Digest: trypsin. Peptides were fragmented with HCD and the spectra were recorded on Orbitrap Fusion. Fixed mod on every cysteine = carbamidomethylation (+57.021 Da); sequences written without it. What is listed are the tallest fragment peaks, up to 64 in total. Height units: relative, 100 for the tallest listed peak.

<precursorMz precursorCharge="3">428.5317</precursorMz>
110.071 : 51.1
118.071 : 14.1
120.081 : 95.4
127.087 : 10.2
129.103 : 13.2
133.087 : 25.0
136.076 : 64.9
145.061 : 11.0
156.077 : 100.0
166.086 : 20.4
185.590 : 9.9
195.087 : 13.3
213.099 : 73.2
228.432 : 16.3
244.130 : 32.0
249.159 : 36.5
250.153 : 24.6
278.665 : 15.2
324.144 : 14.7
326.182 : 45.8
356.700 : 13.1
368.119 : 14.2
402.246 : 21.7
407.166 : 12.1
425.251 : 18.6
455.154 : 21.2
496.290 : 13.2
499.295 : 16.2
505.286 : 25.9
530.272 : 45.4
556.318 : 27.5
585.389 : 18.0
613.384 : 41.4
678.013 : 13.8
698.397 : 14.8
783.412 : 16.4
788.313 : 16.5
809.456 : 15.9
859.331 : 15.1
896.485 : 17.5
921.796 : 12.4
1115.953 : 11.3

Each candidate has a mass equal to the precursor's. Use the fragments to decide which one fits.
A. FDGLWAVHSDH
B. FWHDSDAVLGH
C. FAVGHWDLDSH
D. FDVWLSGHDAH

The answer is B.

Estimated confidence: 99%
Fragment annotation: {"110.071": "imm(H)", "120.081": "imm(F)", "156.077": "y1", "195.087": "y2-H2O", "213.099": "y2", "326.182": "y3", "425.251": "y4", "455.154": "int. HDSD", "496.290": "y5", "859.331": "b7"}